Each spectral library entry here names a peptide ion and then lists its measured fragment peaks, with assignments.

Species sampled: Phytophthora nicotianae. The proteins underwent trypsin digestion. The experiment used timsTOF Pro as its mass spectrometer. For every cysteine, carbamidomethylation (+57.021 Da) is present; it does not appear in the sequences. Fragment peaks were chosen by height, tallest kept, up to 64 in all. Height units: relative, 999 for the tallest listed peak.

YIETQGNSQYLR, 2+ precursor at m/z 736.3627
(249.162 19) "a2"
(253.636 16)
(277.150 35) "b2"
(288.203 13) "y2"
(344.123 13)
(406.196 22) "b3"
(474.735 13) "y8-NH3++"
(499.332 24)
(504.211 21)
(507.251 18) "b4"
(508.236 25)
(521.309 16)
(524.274 17)
(533.761 23) "y9++"
(546.253 13)
(571.771 17)
(580.786 13)
(582.753 13)
(598.278 15) "y10++"
(606.728 19)
(617.274 17)
(623.842 25)
(629.296 14)
(649.298 18)
(652.728 15)
(655.315 18)
(666.370 30) "y5"
(684.310 13)
(686.900 19)
(687.819 14)
(701.425 13)
(705.849 19)
(706.415 15)
(707.850 25)
(709.309 14)
(709.387 15)
(713.865 16)
(719.348 20)
(719.792 14)
(726.853 15)
(741.366 13)
(753.288 13)
(780.403 55) "y6"
(820.398 37) "y7-NH3"
(824.409 12)
(837.423 186) "y7"
(848.374 13)
(863.362 18)
(927.418 17)
(965.481 93) "y8"
(1066.534 213) "y9"
(1072.459 16)
(1143.509 23)
(1156.547 14)
(1178.536 28) "y10-NH3"
(1186.532 18)
(1195.573 150) "y10"
(1199.557 12)
(1200.499 17)
(1263.690 19)
(1292.617 14)
(1357.626 27)
(1453.687 126)
(1471.697 999)
Confidence: 99%

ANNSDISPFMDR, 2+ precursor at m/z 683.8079
(300.118 97)
(326.149 41)
(341.184 36)
(415.129 32)
(421.195 89) "y3"
(467.153 61)
(485.170 94) "b5-NH3"
(502.189 120) "b5"
(517.231 35)
(521.259 34)
(534.263 55)
(537.266 37)
(551.225 36) "y4-NH3"
(552.262 55)
(554.771 48)
(569.271 50)
(570.255 73)
(587.280 45) "a6"
(597.282 35)
(598.247 137) "b6-NH3"
(609.788 41)
(615.277 113) "b6"
(617.200 32)
(627.828 37)
(639.753 40)
(647.815 43)
(648.266 34)
(648.782 115)
(654.264 47)
(657.779 51)
(663.324 39)
(665.309 556) "y5"
(667.287 241)
(674.070 46)
(674.807 97) "precursor-H2O++"
(677.660 46)
(691.303 35)
(702.308 60) "b7"
(748.325 32)
(752.340 999) "y6"
(757.338 44)
(765.357 42)
(782.356 38)
(788.370 32)
(853.387 42)
(865.429 336) "y7"
(886.444 39)
(922.956 33)
(953.413 34)
(980.457 283) "y8"
(1053.466 50)
(1067.493 283) "y9"
(1077.478 59) "b10"
(1107.366 37)
(1128.512 36)
(1181.531 206) "y10"
(1230.066 40)
(1292.597 127)
(1306.542 52)
(1331.612 245)
(1349.590 345)
(1366.634 552)
(1369.621 79)
(1740.834 108)
Confidence: 99%

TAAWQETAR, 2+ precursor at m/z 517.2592
(226.126 21)
(244.130 18) "b3"
(298.115 53)
(316.152 19)
(332.610 16)
(347.203 18) "y3"
(355.168 20)
(357.199 18)
(367.168 18)
(378.673 20)
(385.176 23)
(388.185 25)
(395.697 68) "y6++"
(398.111 19)
(402.209 55)
(427.167 22)
(430.220 37)
(430.660 22)
(453.670 31)
(456.953 17)
(460.216 16)
(464.206 23)
(467.231 41)
(467.598 21)
(476.250 180) "y4"
(487.221 61)
(491.992 23)
(495.677 27)
(497.217 18)
(509.220 39)
(525.623 25)
(527.220 19)
(552.295 51)
(557.226 19)
(586.293 70) "y5-H2O"
(587.275 43) "y5-NH3"
(596.376 22)
(602.286 20)
(604.306 719) "y5"
(611.935 24)
(615.268 18)
(629.304 17)
(634.321 23)
(648.221 18)
(669.303 21) "b6-H2O"
(675.321 38)
(675.460 20)
(690.312 18)
(728.381 24)
(773.360 57) "y6-NH3"
(777.311 22)
(788.290 19)
(790.387 748) "y6"
(790.502 18)
(807.391 26)
(840.346 23)
(852.400 18)
(857.299 16)
(861.425 999) "y7"
(863.420 30)
(864.331 20)
(932.457 92) "y8"
(1016.430 127)
(1034.477 114)
Confidence: 99%

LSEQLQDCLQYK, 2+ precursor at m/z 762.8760
(310.176 39) "y2"
(312.161 18) "b3-H2O"
(345.140 16) "internal-SEQ"
(347.201 13)
(353.183 17)
(438.243 28) "y3"
(440.237 18)
(458.229 55) "b4"
(515.227 14)
(534.796 11)
(543.317 40) "a5"
(551.324 29) "y4"
(553.299 14) "b5-H2O"
(571.312 78) "b5"
(614.789 11)
(637.835 11)
(665.264 10)
(694.331 27) "y5-NH3"
(697.817 29) "y11-NH3++"
(699.370 51) "b6"
(700.388 13)
(706.846 12)
(711.350 100) "y5"
(753.861 10) "precursor-H2O++"
(754.873 84)
(814.423 49)
(826.380 213) "y6"
(831.377 13)
(844.389 12)
(883.408 11)
(937.415 17) "y7-NH3"
(948.505 19)
(954.437 300) "y7"
(958.467 10)
(974.428 13) "b8"
(987.454 15)
(1014.492 19)
(1050.462 18)
(1067.523 159) "y8"
(1177.576 32) "y9-H2O"
(1178.562 23) "y9-NH3"
(1195.590 104) "y9"
(1215.579 24) "b10"
(1243.516 23)
(1265.548 11)
(1307.612 16) "y10-NH3"
(1308.608 17) "y10-NH3 iso1"
(1324.623 88) "y10"
(1361.639 21)
(1379.636 12)
(1411.654 50) "y11"
(1488.718 55)
(1505.711 22)
(1507.734 139)
(1511.769 11)
(1524.736 999) "precursor"
(1526.745 41)
Confidence: 99%